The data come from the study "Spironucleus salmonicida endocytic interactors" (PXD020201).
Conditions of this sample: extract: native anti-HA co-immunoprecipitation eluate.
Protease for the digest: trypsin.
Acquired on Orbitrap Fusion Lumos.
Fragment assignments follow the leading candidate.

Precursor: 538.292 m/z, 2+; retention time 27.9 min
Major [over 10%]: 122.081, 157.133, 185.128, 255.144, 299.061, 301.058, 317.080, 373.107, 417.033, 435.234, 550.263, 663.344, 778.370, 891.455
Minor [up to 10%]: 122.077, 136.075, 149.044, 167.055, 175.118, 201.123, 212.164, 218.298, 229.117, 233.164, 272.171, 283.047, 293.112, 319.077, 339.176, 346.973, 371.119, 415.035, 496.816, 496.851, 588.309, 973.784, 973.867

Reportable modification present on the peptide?
No, none to report.

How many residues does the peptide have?
Peptide length = 9 residues.

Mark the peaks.
175.118 -> y1 +R; 272.171 -> y2 +P; 435.234 -> y3 +Y; 550.263 -> y4 +D; 663.344 -> y5 +L; 778.370 -> y6 +D; 891.455 -> y7 +I; 185.128 -> b2 +AI; 255.144 -> y2-NH3; 157.133 -> a2; 201.123 -> ID-CO internal; 229.117 -> ID internal; 136.075 -> Y immonium

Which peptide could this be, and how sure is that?
  AIIDLDYPR (high)

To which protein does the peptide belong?
Uncharacterized protein (SS50377_21659, A0A9P8LXL8), residues 189 to 197; the same sequence is also encoded elsewhere (other genes: 3).

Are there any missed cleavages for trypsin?
No site was missed.

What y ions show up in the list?
y1, y2, y3, y4, y5, y6 and y7.

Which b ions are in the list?
b2.